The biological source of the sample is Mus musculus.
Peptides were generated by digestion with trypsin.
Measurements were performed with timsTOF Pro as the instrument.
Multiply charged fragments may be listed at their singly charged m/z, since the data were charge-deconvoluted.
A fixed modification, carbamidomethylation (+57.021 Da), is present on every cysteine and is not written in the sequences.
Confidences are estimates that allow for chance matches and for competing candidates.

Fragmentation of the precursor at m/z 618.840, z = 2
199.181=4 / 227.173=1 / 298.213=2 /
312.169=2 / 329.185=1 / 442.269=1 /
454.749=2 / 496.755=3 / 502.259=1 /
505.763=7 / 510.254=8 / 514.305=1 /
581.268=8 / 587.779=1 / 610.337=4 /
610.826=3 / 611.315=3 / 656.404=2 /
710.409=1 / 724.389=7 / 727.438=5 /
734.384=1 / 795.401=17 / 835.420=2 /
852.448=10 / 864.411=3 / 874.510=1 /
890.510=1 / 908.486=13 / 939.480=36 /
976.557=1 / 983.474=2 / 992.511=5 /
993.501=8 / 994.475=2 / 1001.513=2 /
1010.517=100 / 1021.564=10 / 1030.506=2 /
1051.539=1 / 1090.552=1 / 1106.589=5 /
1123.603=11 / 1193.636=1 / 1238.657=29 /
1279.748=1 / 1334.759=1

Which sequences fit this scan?
LIASQK[hydroxyisobutyryl]FTDK (0.90)

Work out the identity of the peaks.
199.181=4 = a2 / 227.173=1 = b2 / 298.213=2 = b3 /
312.169=2 = none / 329.185=1 = none / 442.269=1 = none /
454.749=2 = none / 496.755=3 = y8-H2O^2 / 502.259=1 = none /
505.763=7 = y8^2 / 510.254=8 = y4 / 514.305=1 = none /
581.268=8 = none / 587.779=1 = none / 610.337=4 = precursor-NH3^2 /
610.826=3 = none / 611.315=3 = none / 656.404=2 = none /
710.409=1 = b6-NH3 / 724.389=7 = y5 / 727.438=5 = b6 /
734.384=1 = none / 795.401=17 = none / 835.420=2 = y6-NH3 /
852.448=10 = y6 / 864.411=3 = none / 874.510=1 = b7 /
890.510=1 = none / 908.486=13 = none / 939.480=36 = y7 /
976.557=1 = none / 983.474=2 = none / 992.511=5 = y8-H2O /
993.501=8 = none / 994.475=2 = none / 1001.513=2 = none /
1010.517=100 = y8 / 1021.564=10 = none / 1030.506=2 = none /
1051.539=1 = none / 1090.552=1 = none / 1106.589=5 = none /
1123.603=11 = y9 / 1193.636=1 = none / 1238.657=29 = none /
1279.748=1 = none / 1334.759=1 = none

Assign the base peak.
mz=1010.517; ion=y8; description=the last 8 residues (ASQKFTDK), charge 1+

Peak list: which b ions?
b2, b3, b6 and b7.